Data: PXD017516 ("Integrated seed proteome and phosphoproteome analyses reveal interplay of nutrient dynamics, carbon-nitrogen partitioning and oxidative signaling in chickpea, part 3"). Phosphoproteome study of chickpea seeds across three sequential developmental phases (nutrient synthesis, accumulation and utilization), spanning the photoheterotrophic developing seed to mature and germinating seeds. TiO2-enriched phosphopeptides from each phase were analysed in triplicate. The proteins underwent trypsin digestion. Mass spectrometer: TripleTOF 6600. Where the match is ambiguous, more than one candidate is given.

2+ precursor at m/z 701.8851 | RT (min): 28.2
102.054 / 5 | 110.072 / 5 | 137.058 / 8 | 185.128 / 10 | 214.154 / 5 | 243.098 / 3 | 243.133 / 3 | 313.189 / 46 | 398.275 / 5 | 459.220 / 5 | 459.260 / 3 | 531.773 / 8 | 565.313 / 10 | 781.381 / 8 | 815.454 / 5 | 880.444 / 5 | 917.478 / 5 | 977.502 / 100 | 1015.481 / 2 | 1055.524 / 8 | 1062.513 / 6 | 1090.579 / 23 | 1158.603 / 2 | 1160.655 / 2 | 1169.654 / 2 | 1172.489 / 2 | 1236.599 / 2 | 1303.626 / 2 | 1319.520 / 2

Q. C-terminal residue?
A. Residue: arginine (R).

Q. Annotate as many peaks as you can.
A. 565.313 y5, 781.381 y7 +SE, 880.444 y8 +V, 977.502 y9 +P, 1090.579 y10 +I, 185.128 b2 +IA, 313.189 b3 +Q, 102.054 Imm-E

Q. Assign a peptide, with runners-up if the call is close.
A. IAQIPVSEGYLGR - 99%

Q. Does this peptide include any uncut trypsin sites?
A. No.

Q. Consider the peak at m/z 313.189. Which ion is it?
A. Ion b3 is the peak at m/z 313.189: the first 3 residues (IAQ), charge 1+.

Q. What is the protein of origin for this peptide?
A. ATP synthase subunit alpha, chloroplastic (atpA, B5LMN1), residues 95 to 107.

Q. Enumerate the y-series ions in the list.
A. y5, y7, y8, y9 and y10.